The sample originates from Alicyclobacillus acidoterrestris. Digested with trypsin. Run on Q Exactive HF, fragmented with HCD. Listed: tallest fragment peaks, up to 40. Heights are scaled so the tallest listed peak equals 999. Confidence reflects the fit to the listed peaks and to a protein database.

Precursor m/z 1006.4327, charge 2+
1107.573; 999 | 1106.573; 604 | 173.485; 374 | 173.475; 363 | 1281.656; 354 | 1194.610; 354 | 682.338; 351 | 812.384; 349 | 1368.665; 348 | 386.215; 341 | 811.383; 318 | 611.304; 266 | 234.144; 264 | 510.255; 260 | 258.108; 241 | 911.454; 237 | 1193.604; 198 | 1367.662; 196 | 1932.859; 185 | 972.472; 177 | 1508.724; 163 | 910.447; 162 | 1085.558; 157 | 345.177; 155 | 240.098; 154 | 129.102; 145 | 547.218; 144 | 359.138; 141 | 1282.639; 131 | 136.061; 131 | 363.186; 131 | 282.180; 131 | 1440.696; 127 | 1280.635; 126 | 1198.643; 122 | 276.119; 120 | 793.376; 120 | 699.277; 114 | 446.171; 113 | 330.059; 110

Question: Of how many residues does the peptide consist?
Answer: Its length is 19 residues.

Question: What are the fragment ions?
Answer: 129.102 is y(1)-H2O, 234.144 is y(2), 258.108 is b(3)-H2O, 276.119 is b(3), 345.177 is y(3)-H2O, 363.186 is y(3), 510.255 is y(4), 547.218 is b(6)-H3PO4, 611.304 is y(5), 682.338 is y(6), 793.376 is y(7)-H2O, 811.383 is y(7), 910.447 is y(8), 1106.573 is y(10), 1193.604 is y(11), 1280.635 is y(12), 1367.662 is y(13)

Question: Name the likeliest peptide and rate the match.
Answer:
- TSSMS(+79.97)ASSSPVVEATFESK, strong
- TSS(+79.97)MSASSSPVVEATFESK, very weak
The fragments leave the site open.

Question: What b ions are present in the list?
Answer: b3.

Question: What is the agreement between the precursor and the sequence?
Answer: Theory gives m/z 1006.4319; the error is then +0.8 ppm.

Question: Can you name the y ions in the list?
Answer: y2, y3, y4, y5, y6, y7, y8, y10, y11, y12 and y13.